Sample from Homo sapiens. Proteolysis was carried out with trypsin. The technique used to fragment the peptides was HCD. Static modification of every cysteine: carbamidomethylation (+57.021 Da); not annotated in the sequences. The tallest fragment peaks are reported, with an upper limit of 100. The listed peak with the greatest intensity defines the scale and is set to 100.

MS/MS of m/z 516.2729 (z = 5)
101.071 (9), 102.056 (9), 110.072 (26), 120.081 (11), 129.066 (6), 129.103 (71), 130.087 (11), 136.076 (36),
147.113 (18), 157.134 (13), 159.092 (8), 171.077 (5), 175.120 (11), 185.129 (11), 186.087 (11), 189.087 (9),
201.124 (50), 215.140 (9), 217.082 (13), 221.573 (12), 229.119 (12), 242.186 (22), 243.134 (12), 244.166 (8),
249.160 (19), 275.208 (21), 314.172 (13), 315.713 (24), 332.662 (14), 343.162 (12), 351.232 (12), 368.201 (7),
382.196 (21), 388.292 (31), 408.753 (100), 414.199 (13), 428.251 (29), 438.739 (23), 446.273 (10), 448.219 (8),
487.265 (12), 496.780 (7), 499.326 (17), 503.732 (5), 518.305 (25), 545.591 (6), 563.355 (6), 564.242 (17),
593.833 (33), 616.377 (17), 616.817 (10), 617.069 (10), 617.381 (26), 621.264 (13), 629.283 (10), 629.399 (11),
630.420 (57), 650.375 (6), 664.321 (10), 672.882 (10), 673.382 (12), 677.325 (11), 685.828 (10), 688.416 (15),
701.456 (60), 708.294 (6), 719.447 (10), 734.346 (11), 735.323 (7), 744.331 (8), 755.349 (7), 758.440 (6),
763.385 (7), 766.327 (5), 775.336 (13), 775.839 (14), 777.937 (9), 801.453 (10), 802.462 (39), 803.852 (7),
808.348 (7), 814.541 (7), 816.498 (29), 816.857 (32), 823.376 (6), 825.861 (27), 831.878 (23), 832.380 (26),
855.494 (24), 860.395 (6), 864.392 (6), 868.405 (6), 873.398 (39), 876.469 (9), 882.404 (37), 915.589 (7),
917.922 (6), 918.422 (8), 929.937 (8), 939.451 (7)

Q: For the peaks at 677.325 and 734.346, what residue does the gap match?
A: The interval measures 57.021 and matches glycine (G), residue mass 57.021.

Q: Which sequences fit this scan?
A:
1. LYREDGSGQQVHYETLALELKK [very high]

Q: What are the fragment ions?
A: {"147.113": "y1", "275.208": "y2", "388.292": "y3", "630.420": "y5", "315.713": "y5(2+)", "701.456": "y6", "351.232": "y6(2+)", "814.541": "y7", "915.589": "y8", "672.882": "y11(2+)", "677.325": "b5", "734.346": "b6", "503.732": "b9(2+)", "685.828": "b12(2+)", "831.878": "b14(2+)", "882.404": "b15(2+)", "129.103": "y1-H2O", "130.087": "y1-NH3", "499.326": "y4-H2O", "777.937": "y13-NH3(2+)", "860.395": "b8-H2O", "873.398": "b15-H2O(2+)", "929.937": "b16-H2O(2+)", "249.160": "a2", "314.172": "int. ALE", "564.242": "int. YRED", "101.071": "immonium Q", "102.056": "immonium E", "110.072": "immonium H", "136.076": "immonium Y", "673.382": "y11(2+)+i", "832.380": "b14(2+)+i"}

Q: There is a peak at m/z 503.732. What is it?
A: Ion b9(2+) is the peak at m/z 503.732: the first 9 residues (LYREDGSGQ), charge 2+.